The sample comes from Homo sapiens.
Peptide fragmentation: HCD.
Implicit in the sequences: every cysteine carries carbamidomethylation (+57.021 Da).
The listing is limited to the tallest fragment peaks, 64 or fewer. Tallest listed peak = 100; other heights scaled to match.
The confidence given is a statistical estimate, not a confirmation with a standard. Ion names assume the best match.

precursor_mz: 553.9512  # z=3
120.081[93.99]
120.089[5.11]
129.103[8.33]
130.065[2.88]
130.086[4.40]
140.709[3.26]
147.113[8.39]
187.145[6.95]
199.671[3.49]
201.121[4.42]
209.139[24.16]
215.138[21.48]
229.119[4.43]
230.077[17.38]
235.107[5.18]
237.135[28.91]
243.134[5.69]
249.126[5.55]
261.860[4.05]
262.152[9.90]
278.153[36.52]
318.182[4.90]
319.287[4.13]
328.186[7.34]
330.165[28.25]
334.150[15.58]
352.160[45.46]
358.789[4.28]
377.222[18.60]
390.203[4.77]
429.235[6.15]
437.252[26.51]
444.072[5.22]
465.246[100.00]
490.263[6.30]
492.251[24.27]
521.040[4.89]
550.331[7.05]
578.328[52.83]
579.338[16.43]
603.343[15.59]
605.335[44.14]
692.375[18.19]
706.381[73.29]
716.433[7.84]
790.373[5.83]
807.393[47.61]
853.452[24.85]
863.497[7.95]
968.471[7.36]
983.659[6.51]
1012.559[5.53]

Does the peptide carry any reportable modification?
Nope.

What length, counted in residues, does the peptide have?
The peptide has 14 residues.

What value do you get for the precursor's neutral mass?
Computed: 1658.832 Da. Method: (m/z − 1.00728) × 3.

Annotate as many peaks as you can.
{"147.11": "y1 +K", "278.15": "y2 +M", "377.22": "y3 +V", "492.25": "y4 +D", "605.34": "y5 +L", "706.38": "y6 +T", "853.45": "y7 +F", "968.47": "y8 +D", "237.14": "b2 +HV", "352.16": "b3 +D", "465.25": "b4 +I", "578.33": "b5 +L", "692.38": "b6 +N", "807.39": "b7 +D", "129.10": "y1-H2O", "130.09": "y1-NH3", "334.15": "b3-H2O", "790.37": "b7-NH3", "209.14": "a2", "437.25": "a4", "550.33": "a5", "187.15": "int(TL-CO)", "215.14": "int(TL)", "229.12": "int(DI)", "230.08": "int(ND)", "249.13": "int(FT)", "328.19": "int(VDI)", "330.17": "int(TLD)", "429.24": "int(TLDV)", "120.08": "immonium F"}

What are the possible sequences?
1) HVDILNDFTLDVMK 99%

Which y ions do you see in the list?
y1, y2, y3, y4, y5, y6, y7 and y8.

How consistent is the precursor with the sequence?
By calculation the m/z is 553.9519, which means an error of -1.2 ppm.

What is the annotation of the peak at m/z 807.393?
The peak at m/z 807.393 is assigned to b7, which represents the first 7 residues (HVDILND), charge 1+.

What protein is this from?
Uridine 5'-monophosphate synthase (UMPS, P11172), residues 283 to 296.